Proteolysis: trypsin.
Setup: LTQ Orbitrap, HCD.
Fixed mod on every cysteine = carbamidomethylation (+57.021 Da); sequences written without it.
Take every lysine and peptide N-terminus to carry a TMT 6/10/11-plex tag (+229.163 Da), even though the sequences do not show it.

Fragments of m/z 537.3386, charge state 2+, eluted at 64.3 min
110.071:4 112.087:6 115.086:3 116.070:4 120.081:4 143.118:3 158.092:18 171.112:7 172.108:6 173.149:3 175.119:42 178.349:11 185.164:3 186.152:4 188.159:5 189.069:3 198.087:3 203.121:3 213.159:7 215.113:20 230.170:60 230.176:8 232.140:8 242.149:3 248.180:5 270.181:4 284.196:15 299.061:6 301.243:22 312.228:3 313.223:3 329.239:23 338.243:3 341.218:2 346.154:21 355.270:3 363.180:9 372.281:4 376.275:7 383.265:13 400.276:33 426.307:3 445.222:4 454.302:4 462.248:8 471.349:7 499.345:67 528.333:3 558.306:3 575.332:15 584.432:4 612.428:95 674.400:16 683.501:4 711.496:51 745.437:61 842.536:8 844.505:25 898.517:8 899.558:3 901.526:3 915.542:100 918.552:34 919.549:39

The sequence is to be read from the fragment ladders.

In neutral form, the 2+ precursor at m/z 537.3386 has a mass of 1072.663 Da.

y ladder, starting at 19.018 for water plus a proton, read from the C-terminus:
y1 175.119: +156.101 = R
y2 232.140: +57.021 = G
y3 363.180: +131.040 = M
y4 462.248: +99.068 = V
y5 575.332: +113.084 = L/I
y6 674.400: +99.068 = V
y7 745.437: +71.037 = A
Delta mass, final y ion to intact peptide (MH+): 328.23 = V with the terminal +229.16

Reading from the N-terminal end, the b series starts at a proton (1.007):
b1 329.239: +328.232 = V with the terminal +229.16
b2 400.276: +71.037 = A
b3 499.345: +99.069 = V
b4 612.428: +113.083 = L/I
b5 711.496: +99.068 = V
b6 842.536: +131.040 = M
b7 899.558: +57.022 = G
The last b ion falls 156.10 short of MH+ minus water, which corresponds to R

The matching peptide is VAVLVMGR; 1072.663 Da is its calculated mass. Telling L from I takes more than these masses.

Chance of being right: 99%
Annotated peaks: 612.428 -> b_4, 499.345 -> b_3, 745.437 -> y_7, 230.170 -> cleaved tag, 711.496 -> b_5, 175.119 -> y_1, 400.276 -> b_2, 329.239 -> b_1, 301.243 -> a_1, 346.154 -> y_3-NH3, 215.113 -> y_2-NH3, 158.092 -> y_1-NH3, 674.400 -> y_6, 284.196 -> AVL internal, 575.332 -> y_5, 383.265 -> AVLV internal, 363.180 -> y_3, 842.536 -> b_6, 462.248 -> y_4, 232.140 -> y_2, 171.112 -> AV internal, 471.349 -> a_3, 213.159 -> VL internal, 112.087 -> immonium R-NH3, 584.432 -> a_4, 445.222 -> y_4-NH3, 683.501 -> a_5, 372.281 -> a_2, 143.118 -> AV-CO internal, 558.306 -> y_5-NH3, 528.333 -> p-H2O 2+, 189.069 -> MG internal, 185.164 -> VL-CO internal, 899.558 -> b_7, 312.228 -> VLV internal